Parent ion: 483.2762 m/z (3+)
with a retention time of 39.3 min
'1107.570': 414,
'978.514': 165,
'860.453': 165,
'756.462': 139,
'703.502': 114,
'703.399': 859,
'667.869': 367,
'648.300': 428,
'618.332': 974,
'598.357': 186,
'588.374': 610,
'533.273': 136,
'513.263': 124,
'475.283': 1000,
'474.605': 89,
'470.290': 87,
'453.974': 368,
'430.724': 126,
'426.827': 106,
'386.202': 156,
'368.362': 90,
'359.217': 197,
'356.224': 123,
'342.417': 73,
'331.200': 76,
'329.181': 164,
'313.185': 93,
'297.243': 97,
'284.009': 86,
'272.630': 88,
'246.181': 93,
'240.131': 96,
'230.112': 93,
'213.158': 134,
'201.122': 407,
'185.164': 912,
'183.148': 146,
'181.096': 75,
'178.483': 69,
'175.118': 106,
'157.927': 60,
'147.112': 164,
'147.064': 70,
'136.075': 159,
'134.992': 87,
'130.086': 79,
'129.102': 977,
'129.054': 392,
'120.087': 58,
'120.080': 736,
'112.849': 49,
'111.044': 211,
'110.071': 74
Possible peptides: {"IVKEAGFDLTQVK": "very high"}
PTMs: none | Formula: C66H110N16O20 | Calculated monoisotopic mass: 1446.8082 Da | Backbone bonds with an ion: 10 of 12 | From protein: Thioredoxin domain-containing protein 3 (NME8, Q8N427) | Position in protein: 472-484 | Measured neutral mass: 1446.807 Da | Residues the ladder does not order: A5-G6, T10-Q11
Peaks accounted for:
'1107.570': 414 "y10+",
'978.514': 165 "y9+",
'860.453': 165 "b8+",
'756.462': 139 "none",
'703.502': 114 "none",
'703.399': 859 "y6+",
'667.869': 367 "y12++",
'648.300': 428 "none",
'618.332': 974 "y11++",
'598.357': 186 "b6+",
'588.374': 610 "y5+",
'533.273': 136 "none",
'513.263': 124 "none",
'475.283': 1000 "y4+",
'474.605': 89 "none",
'470.290': 87 "b4+",
'453.974': 368 "none",
'430.724': 126 "b8++",
'426.827': 106 "none",
'386.202': 156 "int KEAG",
'368.362': 90 "none",
'359.217': 197 "none",
'356.224': 123 "none",
'342.417': 73 "none",
'331.200': 76 "none",
'329.181': 164 "int KEA",
'313.185': 93 "none",
'297.243': 97 "none",
'284.009': 86 "none",
'272.630': 88 "none",
'246.181': 93 "y2+",
'240.131': 96 "none",
'230.112': 93 "int TQ",
'213.158': 134 "b2+",
'201.122': 407 "none",
'185.164': 912 "a2+",
'183.148': 146 "none",
'181.096': 75 "none",
'178.483': 69 "none",
'175.118': 106 "none",
'157.927': 60 "none",
'147.112': 164 "y1+",
'147.064': 70 "none",
'136.075': 159 "none",
'134.992': 87 "none",
'130.086': 79 "y1-NH3+",
'129.102': 977 "y1-H2O+",
'129.054': 392 "none",
'120.087': 58 "none",
'120.080': 736 "F immonium",
'112.849': 49 "none",
'111.044': 211 "none",
'110.071': 74 "none"

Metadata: Material from Homo sapiens was analysed. Peptides were produced with trypsin as the protease. Tandem mass spectra were obtained by HCD.